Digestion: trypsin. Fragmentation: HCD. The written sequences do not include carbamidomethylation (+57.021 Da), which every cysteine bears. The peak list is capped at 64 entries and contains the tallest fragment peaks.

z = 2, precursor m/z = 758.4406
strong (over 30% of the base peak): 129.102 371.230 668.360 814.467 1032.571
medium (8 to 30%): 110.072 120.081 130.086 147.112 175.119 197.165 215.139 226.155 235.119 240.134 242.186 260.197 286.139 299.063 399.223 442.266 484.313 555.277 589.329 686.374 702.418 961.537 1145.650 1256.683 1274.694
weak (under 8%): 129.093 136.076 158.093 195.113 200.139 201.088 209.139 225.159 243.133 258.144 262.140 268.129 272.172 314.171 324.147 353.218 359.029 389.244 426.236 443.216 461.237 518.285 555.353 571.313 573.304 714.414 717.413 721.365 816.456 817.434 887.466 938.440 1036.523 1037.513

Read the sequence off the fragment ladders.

Precursor record: m/z 758.4406 | charge 2+ | neutral mass 1514.867 Da.

Here is the y series, read from the C-terminus and starting from water plus a proton (19.018):
y1 147.112: +128.094 = K
y2 260.197: +113.085 = L/I
y3 389.244: +129.047 = E
y4 518.285: +129.041 = E
y6 717.413: +199.128 = a mass that would fit A + K
y7 814.467: +97.054 = P
y8 961.537: +147.070 = F
y9 1032.571: +71.034 = A
y10 1145.650: +113.079 = L/I
y11 1274.694: +129.044 = E
Step from the last y ion to MH+: 241.18 = a mass that would fit K + L/I

The b-ion series, read from the N-terminus, with a start of 1.007 (one proton):
b2 242.186: +241.179 = a mass that would fit K + L/I
b3 371.230: +129.044 = E
b4 484.313: +113.083 = L/I
b5 555.353: +71.040 = A
b6 702.418: +147.065 = F
b? 1256.683: +554.265 = a stretch of undetermined residues
Whole peptide (MH+, less water) minus the last b ion: 241.18 = a mass that would fit K + L/I

That gives [241.179]ELAFP[199.128]EELK; these steps do not settle the rest. Mass does not tell L from I, so L stands for either.

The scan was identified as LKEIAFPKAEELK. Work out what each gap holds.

Gap 241.179 -> LK (241.179)
Gap 199.128 -> KA (199.132)
Its calculated mass is 1514.871 Da, and the precursor gives 1514.867.

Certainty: near certain
Fragment assignments: 120.081 = Imm-F | 129.102 = y1-H2O | 130.086 = y1-NH3 | 147.112 = y1 | 200.139 = internal-KA | 201.088 = internal-AE | 215.139 = internal-EI-CO | 225.159 = b2-NH3 | 226.155 = internal-PK | 240.134 = internal-KE-H2O | 242.186 = b2 | 243.133 = internal-EI | 258.144 = internal-KE | 260.197 = y2 | 314.171 = internal-EIA | 353.218 = b3-H2O | 371.230 = b3 | 389.244 = y3 | 399.223 = y7-NH3++ | 426.236 = internal-PKAE | 442.266 = internal-KEIA | 443.216 = internal-AEEL | 461.237 = internal-EIAF | 484.313 = b4 | 518.285 = y4 | 555.277 = internal-PKAEE | 555.353 = b5 | 571.313 = y5-H2O | 668.360 = internal-PKAEEL | 702.418 = b6 | 717.413 = y6 | 814.467 = y7 | 961.537 = y8 | 1032.571 = y9 | 1145.650 = y10 | 1256.683 = b11 | 1274.694 = y11